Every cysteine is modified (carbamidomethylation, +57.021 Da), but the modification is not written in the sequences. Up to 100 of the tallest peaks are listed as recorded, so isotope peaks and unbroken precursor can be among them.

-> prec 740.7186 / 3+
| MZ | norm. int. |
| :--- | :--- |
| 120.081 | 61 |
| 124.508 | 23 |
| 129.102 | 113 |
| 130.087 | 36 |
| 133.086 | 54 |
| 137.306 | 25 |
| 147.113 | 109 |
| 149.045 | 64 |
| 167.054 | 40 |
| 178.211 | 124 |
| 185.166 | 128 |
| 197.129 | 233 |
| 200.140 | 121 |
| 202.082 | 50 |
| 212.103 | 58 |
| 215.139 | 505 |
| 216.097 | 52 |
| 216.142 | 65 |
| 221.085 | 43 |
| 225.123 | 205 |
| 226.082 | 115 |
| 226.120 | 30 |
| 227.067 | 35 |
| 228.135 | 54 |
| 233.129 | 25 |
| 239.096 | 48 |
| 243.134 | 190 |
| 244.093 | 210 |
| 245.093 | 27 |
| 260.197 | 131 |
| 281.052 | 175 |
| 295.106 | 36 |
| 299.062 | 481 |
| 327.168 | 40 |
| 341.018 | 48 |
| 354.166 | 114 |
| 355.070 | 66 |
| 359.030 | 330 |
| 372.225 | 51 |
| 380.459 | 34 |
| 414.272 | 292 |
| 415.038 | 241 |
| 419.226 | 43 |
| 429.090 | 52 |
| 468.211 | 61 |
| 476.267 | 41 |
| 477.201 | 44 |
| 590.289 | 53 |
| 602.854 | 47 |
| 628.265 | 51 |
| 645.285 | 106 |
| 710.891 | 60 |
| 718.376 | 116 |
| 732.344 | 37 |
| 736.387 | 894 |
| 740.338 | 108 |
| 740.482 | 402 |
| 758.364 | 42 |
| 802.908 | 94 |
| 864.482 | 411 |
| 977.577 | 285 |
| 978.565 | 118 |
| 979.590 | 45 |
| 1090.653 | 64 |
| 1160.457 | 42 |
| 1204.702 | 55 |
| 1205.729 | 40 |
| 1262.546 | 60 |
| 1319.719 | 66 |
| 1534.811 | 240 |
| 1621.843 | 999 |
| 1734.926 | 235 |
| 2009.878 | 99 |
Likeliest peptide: ELENISNTDNIIKPYSELK
Estimated confidence: 99%
Mods: none
Formula: C97H158N24O35
Mass error: +0.8 ppm
Backbone bonds with an ion: 13 of 18
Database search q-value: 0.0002
From protein: RNA polymerase II subunit B1 CTD phosphatase RPAP2 homolog (LOC113494622, A0A7E5VKQ3)
Location: 212-230
Order not fixed by the main ion series: E1-L2, E3-N4, P14-Y15, S16-E17
Peak labels:
147.113  y1 +K
260.197  y2 +L
476.267  y4 +SE
736.387  y6 +PY
864.482  y7 +K
1090.653  y9 +II
1204.702  y10 +N
602.854  y10++
1319.719  y11 +D
710.891  y12++ +T
1534.811  y13 +N
1621.843  y14 +S
1734.926  y15 +I
243.134  b2 +EL
129.102  y1-H2O
130.087  y1-NH3
718.376  y6-H2O
802.908  y14-NH3++
225.123  b2-H2O
354.166  b3-H2O
468.211  b4-H2O
215.139  a2
200.140  internal-NI-CO
202.082  internal-SN
216.097  internal-NT
226.082  internal-EN-H2O
228.135  internal-NI
244.093  internal-EN
477.201  internal-PYSE
216.142  a2 isotope

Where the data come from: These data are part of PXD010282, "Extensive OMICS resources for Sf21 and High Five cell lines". Organisms in this study: Spodoptera frugiperda and Trichoplusia ni. Sample details: strain: High Five; material: cells; extract: tryptic peptides, high pH reversed-phase prefractionated; method: MaxQuant Andromeda peak list, HCD FTMS. For digestion, trypsin was used. Charge deconvolution was applied to those fragments whose charge was readable.